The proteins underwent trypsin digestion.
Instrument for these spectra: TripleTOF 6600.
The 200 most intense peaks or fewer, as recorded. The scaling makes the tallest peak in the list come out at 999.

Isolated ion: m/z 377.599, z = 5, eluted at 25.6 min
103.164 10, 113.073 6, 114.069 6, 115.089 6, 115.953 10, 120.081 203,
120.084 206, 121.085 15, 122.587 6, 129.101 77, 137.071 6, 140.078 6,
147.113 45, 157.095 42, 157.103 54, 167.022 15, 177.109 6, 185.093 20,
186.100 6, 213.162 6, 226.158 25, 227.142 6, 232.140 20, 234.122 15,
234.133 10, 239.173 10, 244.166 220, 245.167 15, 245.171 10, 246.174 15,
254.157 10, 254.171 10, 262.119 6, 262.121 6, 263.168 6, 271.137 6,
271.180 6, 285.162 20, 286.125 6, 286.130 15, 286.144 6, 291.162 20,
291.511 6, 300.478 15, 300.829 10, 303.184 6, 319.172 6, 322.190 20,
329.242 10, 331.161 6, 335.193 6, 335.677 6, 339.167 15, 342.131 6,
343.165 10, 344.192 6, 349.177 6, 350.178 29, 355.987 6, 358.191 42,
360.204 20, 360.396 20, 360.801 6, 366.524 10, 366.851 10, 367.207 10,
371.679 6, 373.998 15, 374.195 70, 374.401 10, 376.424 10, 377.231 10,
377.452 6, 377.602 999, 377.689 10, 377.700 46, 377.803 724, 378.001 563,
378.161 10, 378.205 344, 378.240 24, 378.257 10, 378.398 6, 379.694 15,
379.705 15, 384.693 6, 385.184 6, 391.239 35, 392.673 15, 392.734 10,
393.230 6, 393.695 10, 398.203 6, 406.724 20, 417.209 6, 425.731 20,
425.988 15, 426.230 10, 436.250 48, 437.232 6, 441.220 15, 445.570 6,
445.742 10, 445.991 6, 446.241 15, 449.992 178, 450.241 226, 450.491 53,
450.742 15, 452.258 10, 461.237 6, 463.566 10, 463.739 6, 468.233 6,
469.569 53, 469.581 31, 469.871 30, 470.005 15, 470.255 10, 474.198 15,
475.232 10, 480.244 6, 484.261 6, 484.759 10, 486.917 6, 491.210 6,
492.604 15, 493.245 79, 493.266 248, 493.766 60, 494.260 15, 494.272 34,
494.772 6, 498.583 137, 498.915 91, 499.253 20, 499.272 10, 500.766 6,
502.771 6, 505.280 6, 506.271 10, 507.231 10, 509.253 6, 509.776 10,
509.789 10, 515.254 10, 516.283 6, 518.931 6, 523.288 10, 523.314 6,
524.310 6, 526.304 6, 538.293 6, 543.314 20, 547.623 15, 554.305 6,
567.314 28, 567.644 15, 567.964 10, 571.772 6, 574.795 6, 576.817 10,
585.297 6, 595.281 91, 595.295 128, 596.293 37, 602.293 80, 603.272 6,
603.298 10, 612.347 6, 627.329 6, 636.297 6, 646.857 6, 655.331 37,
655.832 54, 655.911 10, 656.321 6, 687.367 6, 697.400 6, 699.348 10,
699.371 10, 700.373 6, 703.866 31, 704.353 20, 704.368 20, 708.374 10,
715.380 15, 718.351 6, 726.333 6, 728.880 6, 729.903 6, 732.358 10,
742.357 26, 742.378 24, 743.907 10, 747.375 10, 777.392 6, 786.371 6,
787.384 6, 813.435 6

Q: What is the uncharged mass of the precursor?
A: With 1.00728 as the proton mass, (m/z − 1.00728) × 5 = 1882.959 Da.

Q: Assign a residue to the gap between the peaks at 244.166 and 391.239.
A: Gap 147.073: phenylalanine (F), residue mass 147.068.

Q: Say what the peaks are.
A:
- imm F, 120.081
- imm F 13C, 121.085
- y2^2+, 122.587
- y1-H2O, 129.101
- y1, 147.113
- a2, 157.095
- b2, 185.093
- b2 13C, 186.100
- y2-H2O, 226.158
- y2-NH3, 227.142
- y2, 244.166
- y2 13C, 245.167
- y2 13C, 245.171
- internal-PED, 342.131
- precursor-H2O^5+, 373.998
- precursor-NH3^5+, 374.195
- precursor-NH3^5+ 13C, 374.401
- precursor^5+, 377.602
- precursor^5+ 13C, 377.803
- precursor^5+ 13C2, 378.001
- precursor^5+ 13C3, 378.205
- b7-H2O^2+, 384.693
- b7-NH3^2+, 385.184
- y3, 391.239
- b7^2+, 393.695
- b8-H2O^2+, 441.220
- b8^2+, 450.241
- b8^2+ 13C, 450.742
- internal-SDRD, 474.198
- y8-H2O^2+, 484.261
- y8-NH3^2+, 484.759
- y8^2+, 493.266
- y8^2+ 13C, 493.766
- y8^2+ 13C2, 494.260
- y8^2+ 13C2, 494.272
- y8^2+ 13C3, 494.772
- b13^3+, 498.583
- b13^3+ 13C, 498.915
- b13^3+ 13C2, 499.253
- y4, 506.271
- y13^3+, 538.293
- b14^3+, 547.623
- y14^3+, 567.314
- y14^3+ 13C, 567.644
- b10^2+, 576.817
- internal-PRPED, 595.295
- internal-PRPED 13C, 596.293
- internal-PSDRDK, 699.348
- y6, 732.358
- internal-PRPEDF, 742.357
- b13^2+, 747.375
- b7, 786.371

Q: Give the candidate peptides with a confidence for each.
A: {"SPSDRDKLPRPEDFPK": "98%"}